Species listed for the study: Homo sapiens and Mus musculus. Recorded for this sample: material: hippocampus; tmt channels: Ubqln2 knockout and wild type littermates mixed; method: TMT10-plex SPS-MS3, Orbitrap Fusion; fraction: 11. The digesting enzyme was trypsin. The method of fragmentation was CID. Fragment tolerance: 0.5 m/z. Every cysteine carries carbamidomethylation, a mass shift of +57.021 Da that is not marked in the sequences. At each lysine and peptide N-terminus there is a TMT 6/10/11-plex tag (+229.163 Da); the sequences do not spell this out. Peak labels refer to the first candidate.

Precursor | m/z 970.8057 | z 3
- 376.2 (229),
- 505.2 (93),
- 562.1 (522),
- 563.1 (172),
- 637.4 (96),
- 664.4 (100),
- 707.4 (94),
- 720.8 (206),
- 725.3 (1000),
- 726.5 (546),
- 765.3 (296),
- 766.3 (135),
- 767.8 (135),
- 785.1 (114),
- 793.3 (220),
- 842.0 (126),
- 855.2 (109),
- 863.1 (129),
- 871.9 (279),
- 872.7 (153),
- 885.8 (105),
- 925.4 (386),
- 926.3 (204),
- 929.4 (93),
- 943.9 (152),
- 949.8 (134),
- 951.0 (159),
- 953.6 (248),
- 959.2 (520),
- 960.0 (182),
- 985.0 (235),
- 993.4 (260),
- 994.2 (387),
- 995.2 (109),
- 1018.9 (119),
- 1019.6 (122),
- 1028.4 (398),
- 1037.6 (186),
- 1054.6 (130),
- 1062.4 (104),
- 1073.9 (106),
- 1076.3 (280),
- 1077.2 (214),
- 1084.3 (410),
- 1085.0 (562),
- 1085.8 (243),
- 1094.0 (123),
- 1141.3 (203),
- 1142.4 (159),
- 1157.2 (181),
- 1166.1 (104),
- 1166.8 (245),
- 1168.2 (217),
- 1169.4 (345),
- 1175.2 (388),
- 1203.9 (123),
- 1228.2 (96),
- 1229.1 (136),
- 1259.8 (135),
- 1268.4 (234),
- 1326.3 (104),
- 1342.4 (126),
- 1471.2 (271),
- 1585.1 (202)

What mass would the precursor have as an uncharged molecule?
2909.395 Da, where the mass equals 3 times (m/z − 1.00728).

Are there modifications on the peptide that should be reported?
Yes, oxidation on M2.

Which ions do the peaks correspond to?
y1 376.2
y2 505.2
y3 562.1
y3 M+1 563.1
b3 637.4
y12^2 720.8
y4 725.3
b4 765.3
b4 M+1 766.3
y13^2 785.1
y14^2 842.0
b14^2 871.9
y15^2 885.8
y6 925.4
y6 M+1 926.3
y16^2 959.2
b17^2 993.4
b7 994.2
b7 M+1 995.2
y7 1054.6
y19^2 1073.9
b19-H2O^2 1084.3
b8 1141.3
b8 M+1 1142.4
b20-H2O^2 1166.1
b20^2 1175.2
b21^2 1203.9
b22^2 1268.4
b10 1342.4

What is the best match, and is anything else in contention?
FM[+15.9949]IQGGDFSNQNGTGGESIYGEK
Confidence: almost certain, 99%

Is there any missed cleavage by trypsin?
Missed cleavages: none.

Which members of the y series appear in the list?
y1, y2, y3, y4, y6, y7, y12, y13, y14, y15, y16 and y19.

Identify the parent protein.
Peptidyl-prolyl cis-trans isomerase D (PPID, Q08752, Homo sapiens), residues 80 to 102 (not unique: other genes encoding it, 1).